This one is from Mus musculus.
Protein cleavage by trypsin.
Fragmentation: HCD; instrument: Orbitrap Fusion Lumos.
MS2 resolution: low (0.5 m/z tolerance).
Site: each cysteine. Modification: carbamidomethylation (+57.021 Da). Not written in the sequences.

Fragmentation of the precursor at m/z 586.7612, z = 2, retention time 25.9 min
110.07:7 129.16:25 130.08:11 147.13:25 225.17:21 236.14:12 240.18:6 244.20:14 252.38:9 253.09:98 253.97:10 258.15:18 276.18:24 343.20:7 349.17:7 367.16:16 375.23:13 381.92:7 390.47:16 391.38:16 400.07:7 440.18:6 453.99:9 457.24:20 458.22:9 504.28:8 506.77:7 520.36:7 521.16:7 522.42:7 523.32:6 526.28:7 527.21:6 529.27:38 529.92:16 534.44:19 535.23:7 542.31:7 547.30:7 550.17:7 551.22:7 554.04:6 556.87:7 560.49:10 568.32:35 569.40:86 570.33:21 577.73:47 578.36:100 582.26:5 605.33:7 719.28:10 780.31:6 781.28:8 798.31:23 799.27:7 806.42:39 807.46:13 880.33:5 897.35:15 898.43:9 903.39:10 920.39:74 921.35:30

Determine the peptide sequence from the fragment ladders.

The precursor appears at m/z 586.7612 with charge 2+; its neutral mass is 1171.508 Da.

Reading from the C-terminal end, the y series starts at water plus a proton (19.018):
y1 147.13: +128.11 = K/Q
y2 276.18: +129.05 = E
y3 375.23: +99.05 = V
y4 504.28: +129.05 = E
y5 605.33: +101.05 = T
y6 719.28: +113.95 = N
y7 806.42: +87.14 = S
y8 920.39: +113.97 = N
Remainder from the last y ion to MH+: 252.13 = maybe D + H; order not shown

b ladder (N-terminus first), start = proton (1.007):
b2 253.09: +252.08 = maybe D + H; order not shown
b3 367.16: +114.07 = N
b5 568.32: +201.16 = maybe N + S; order not shown
b7 798.31: +229.99 = maybe D + D, or E + T, or M + V; order not shown
b8 897.35: +99.04 = V
The last b ion falls 257.15 short of MH+ minus water, which corresponds to maybe A + W, or C(+57.02) + P, or E + K/Q, or R + T; order not shown

These steps get as far as <gap 252.08>NSNTEVE(K/Q), leaving the gaps open.

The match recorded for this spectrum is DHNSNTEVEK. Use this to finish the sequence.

252.08 = DH (calculated 252.086)
Peptide mass: 1171.511 Da (calculated).

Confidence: very high, 99%
Marked peaks: 253.09 (b2), 920.39 (y8), 577.73 (p-H2O^2), 806.42 (y7), 529.27 (y9^2), 568.32 (b5), 921.35 (y8+i), 129.16 (y1-H2O), 147.13 (y1), 276.18 (y2), 798.31 (b7), 225.17 (a2), 258.15 (y2-H2O), 367.16 (b3), 897.35 (b8), 807.46 (y7+i), 375.23 (y3), 719.28 (y6), 903.39 (y8-NH3), 898.43 (b8+i), 781.28 (b7-NH3), 504.28 (y4), 605.33 (y5), 799.27 (b7+i), 349.17 (b3-H2O), 550.17 (b5-H2O), 110.07 (H immonium), 780.31 (b7-H2O), 880.33 (b8-NH3)